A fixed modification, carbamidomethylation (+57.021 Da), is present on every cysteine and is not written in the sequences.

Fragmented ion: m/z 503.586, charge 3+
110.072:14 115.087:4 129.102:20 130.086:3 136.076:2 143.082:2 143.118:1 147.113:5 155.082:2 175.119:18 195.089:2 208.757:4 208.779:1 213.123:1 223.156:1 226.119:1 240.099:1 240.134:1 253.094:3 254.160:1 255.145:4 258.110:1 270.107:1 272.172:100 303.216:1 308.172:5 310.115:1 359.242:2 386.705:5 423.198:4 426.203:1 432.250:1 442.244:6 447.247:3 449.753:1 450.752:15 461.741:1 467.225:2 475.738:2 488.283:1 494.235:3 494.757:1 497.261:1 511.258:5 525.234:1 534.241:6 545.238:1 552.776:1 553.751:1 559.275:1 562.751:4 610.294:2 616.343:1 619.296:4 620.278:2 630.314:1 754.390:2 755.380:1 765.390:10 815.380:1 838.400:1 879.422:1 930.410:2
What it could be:
- IGHDAKEQAATDPR, 99%
Modified residues: none | Theoretical neutral mass: 1507.7379 Da | Explained intensity: 61% | Cleavages seen: 8 of 13 | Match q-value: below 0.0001 | From protein: Chaperone protein HscA homolog (hscA, A0A1B4L9M9) | Position in protein: 67-80 | Order taken from the database: I1-H3, K6-Q8, T11-D12
Peak assignments: 110.07 is imm H, 115.09 is int. AA-CO, 143.08 is int. AA, 143.12 is a2, 175.12 is y1, 195.09 is int. GH, 240.10 is int. EQ-H2O, 253.09 is int. HD, 254.16 is y2-H2O, 255.15 is y2-NH3, 258.11 is int. EQ, 272.17 is y2, 308.17 is b3, 310.12 is int. GHD, 423.20 is b4, 467.23 is b9-NH3++, 475.74 is b9++, 494.24 is b5, 511.26 is b10++, 552.78 is b11-H2O++, 559.28 is y5, 610.29 is b12-H2O++, 619.30 is b12++, 630.31 is y6, 879.42 is b8

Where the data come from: The sample analysed here came from Burkholderia sp. H5.7(2011). Two Burkholderia strains isolated from uranium-contaminated soil were grown in microcosms with or without uranyl nitrate to study how they cope with uranium stress. Cell proteomes from treated and untreated cultures at day 1, the time of maximum uranium depletion, were compared by label-free shotgun proteomics alongside genome sequencing. Sample conditions: strain: SRS-46; genome: SAMN08567954; material: cells; treatment: untreated (no uranium); dose: 0 µM uranium; time: 1 day; medium: 4 M medium with 0.04% yeast extract. Enzyme used for proteolysis: trypsin. Spectra were acquired on Q Exactive.